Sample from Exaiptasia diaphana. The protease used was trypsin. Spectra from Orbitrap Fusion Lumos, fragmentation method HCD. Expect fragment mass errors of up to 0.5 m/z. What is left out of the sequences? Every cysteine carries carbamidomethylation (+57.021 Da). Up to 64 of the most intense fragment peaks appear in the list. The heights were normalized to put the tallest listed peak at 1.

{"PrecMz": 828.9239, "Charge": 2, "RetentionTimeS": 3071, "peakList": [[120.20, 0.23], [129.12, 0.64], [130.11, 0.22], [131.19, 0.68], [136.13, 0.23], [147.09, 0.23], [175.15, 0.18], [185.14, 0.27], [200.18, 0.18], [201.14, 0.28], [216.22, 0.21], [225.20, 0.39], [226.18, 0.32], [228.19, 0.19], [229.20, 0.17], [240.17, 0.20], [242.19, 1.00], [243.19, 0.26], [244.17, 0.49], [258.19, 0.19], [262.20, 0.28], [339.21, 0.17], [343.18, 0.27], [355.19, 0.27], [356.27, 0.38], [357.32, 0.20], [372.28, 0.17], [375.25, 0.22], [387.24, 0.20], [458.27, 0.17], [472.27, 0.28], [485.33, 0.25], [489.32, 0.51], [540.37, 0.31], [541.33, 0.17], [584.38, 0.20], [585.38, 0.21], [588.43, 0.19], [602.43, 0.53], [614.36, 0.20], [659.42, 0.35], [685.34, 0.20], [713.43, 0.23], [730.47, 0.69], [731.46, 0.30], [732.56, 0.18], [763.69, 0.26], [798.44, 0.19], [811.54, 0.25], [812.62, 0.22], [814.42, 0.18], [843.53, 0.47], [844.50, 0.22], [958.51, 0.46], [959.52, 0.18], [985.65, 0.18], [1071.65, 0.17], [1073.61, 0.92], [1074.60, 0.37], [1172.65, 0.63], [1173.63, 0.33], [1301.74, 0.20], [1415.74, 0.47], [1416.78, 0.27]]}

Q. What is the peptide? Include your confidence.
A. LQNEVDDLQLNLDK, firm, 99%

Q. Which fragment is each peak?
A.
242.19  b2
1073.61  y9
730.47  y6
129.12  y1-H2O
1172.65  y10
602.43  y5
489.32  y4
244.17  y2-H2O
843.53  y7
1415.74  y12
958.51  y8
225.20  b2-NH3
356.27  b3
1074.60  y9 13C
1173.63  y10 13C
731.46  y6 13C
262.20  y2
472.27  y4-NH3
1416.78  y12 13C
485.33  b4
147.09  y1
713.43  y6-NH3
844.50  y7 13C
375.25  y3
585.38  y5-NH3
1301.74  y11
584.38  b5
814.42  b7
959.52  y8 13C
339.21  b3-NH3

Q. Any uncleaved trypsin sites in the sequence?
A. No site was missed.

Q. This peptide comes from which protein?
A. Uncharacterized protein (A0A913XA20), residues 1421 to 1434.

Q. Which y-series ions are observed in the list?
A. y1, y2, y3, y4, y5, y6, y7, y8, y9, y10, y11 and y12.

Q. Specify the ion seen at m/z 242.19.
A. m/z 242.19 is identified as b2, representing the first 2 residues (LQ), charge 1+.